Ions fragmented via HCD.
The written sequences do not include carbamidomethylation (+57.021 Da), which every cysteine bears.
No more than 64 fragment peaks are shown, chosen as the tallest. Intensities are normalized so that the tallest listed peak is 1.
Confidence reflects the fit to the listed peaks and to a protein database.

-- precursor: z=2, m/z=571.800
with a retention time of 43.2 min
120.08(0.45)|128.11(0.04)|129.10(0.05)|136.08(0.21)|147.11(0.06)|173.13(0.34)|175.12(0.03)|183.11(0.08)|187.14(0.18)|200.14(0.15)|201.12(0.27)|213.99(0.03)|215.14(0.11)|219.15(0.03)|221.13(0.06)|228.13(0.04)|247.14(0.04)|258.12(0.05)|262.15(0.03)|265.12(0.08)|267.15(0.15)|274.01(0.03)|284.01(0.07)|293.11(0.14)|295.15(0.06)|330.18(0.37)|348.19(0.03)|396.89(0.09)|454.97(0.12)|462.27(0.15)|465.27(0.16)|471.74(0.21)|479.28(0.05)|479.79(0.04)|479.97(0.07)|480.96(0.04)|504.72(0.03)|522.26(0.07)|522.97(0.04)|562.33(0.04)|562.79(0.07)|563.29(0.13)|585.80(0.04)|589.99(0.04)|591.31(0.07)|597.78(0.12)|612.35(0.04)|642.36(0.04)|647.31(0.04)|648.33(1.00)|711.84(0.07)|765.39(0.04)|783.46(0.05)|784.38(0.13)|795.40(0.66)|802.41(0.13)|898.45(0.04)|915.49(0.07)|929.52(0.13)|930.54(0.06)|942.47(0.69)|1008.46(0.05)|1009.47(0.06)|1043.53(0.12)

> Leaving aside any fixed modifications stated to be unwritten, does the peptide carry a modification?
No reportable modification.

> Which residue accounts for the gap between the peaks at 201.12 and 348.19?
That is a gap of 147.07, so it matches phenylalanine (F) (residue mass 147.07).

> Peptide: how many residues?
The peptide is 10 residues long.

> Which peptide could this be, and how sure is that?
VTFFGETVSR (near certain)

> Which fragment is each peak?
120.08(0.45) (Imm-F)|128.11(0.04) (?)|129.10(0.05) (?)|136.08(0.21) (?)|147.11(0.06) (?)|173.13(0.34) (a2)|175.12(0.03) (y1)|183.11(0.08) (b2-H2O)|187.14(0.18) (?)|200.14(0.15) (?)|201.12(0.27) (b2)|213.99(0.03) (?)|215.14(0.11) (?)|219.15(0.03) (?)|221.13(0.06) (?)|228.13(0.04) (?)|247.14(0.04) (?)|258.12(0.05) (?)|262.15(0.03) (y2)|265.12(0.08) (?)|267.15(0.15) (int FF-CO)|274.01(0.03) (?)|284.01(0.07) (?)|293.11(0.14) (?)|295.15(0.06) (int FF)|330.18(0.37) (b3-H2O)|348.19(0.03) (b3)|396.89(0.09) (?)|454.97(0.12) (?)|462.27(0.15) (y4)|465.27(0.16) (?)|471.74(0.21) (y8++)|479.28(0.05) (?)|479.79(0.04) (?)|479.97(0.07) (?)|480.96(0.04) (?)|504.72(0.03) (?)|522.26(0.07) (y9++)|522.97(0.04) (?)|562.33(0.04) (?)|562.79(0.07) (parent-H2O++)|563.29(0.13) (?)|585.80(0.04) (?)|589.99(0.04) (?)|591.31(0.07) (y5)|597.78(0.12) (?)|612.35(0.04) (?)|642.36(0.04) (?)|647.31(0.04) (?)|648.33(1.00) (y6)|711.84(0.07) (?)|765.39(0.04) (?)|783.46(0.05) (?)|784.38(0.13) (?)|795.40(0.66) (y7)|802.41(0.13) (?)|898.45(0.04) (?)|915.49(0.07) (?)|929.52(0.13) (?)|930.54(0.06) (?)|942.47(0.69) (y8)|1008.46(0.05) (?)|1009.47(0.06) (?)|1043.53(0.12) (?)

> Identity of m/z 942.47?
m/z 942.47 is y8: the last 8 residues (FFGETVSR), charge 1+.

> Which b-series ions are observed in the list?
b2 and b3.

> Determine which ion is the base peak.
Assignment for m/z 648.33: y6, i.e. the last 6 residues (GETVSR), charge 1+.

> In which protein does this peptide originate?
Zinc finger CW-type PWWP domain protein 1 (ZCWPW1, Q9H0M4), residues 360 to 369.